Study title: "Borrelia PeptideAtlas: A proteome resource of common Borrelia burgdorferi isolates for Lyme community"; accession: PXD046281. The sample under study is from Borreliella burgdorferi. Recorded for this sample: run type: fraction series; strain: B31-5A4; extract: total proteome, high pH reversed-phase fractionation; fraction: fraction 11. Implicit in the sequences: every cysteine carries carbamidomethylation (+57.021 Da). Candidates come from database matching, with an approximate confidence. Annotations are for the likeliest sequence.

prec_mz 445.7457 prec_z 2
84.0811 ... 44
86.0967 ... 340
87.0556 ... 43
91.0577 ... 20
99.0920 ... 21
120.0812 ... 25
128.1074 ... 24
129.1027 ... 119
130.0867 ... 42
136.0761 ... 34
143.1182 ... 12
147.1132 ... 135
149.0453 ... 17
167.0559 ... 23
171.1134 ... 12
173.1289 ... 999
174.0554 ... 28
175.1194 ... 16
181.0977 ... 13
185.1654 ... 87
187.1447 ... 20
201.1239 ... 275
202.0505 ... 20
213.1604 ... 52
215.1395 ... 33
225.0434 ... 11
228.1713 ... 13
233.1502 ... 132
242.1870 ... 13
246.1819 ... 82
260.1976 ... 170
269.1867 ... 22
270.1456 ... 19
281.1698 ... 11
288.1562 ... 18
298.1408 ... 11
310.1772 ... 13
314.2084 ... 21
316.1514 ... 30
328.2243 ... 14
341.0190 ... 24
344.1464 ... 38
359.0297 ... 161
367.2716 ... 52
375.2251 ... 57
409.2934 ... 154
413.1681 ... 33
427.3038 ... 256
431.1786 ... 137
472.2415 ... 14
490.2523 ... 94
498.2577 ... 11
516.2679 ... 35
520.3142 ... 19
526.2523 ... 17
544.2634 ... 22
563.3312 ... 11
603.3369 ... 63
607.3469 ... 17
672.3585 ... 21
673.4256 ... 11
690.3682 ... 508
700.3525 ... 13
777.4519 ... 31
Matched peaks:
147.1132 y1
260.1976 y2
375.2251 y3
490.2523 y4
603.3369 y5
690.3682 y6
201.1239 b2
288.1562 b3
516.2679 b5
129.1027 y1-H2O
130.0867 y1-NH3
242.1870 y2-H2O
472.2415 y4-H2O
672.3585 y6-H2O
270.1456 b3-H2O
498.2577 b5-H2O
173.1289 a2
298.1408 int. SIN(deam)-H2O
314.2084 int. ISI
316.1514 int. SIN(deam)
344.1464 int. IN(deam)D
431.1786 int. SIN(deam)D
84.0811 K-NH3 immonium
86.0967 L/I immonium
Sequence: SISIN(deam)DIK
Certainty: confident, 99%
Runners-up: none in contention
Precursor mass error: +1.3 ppm
Cleavages seen: 6 of 7
Neutral mass: 889.477 Da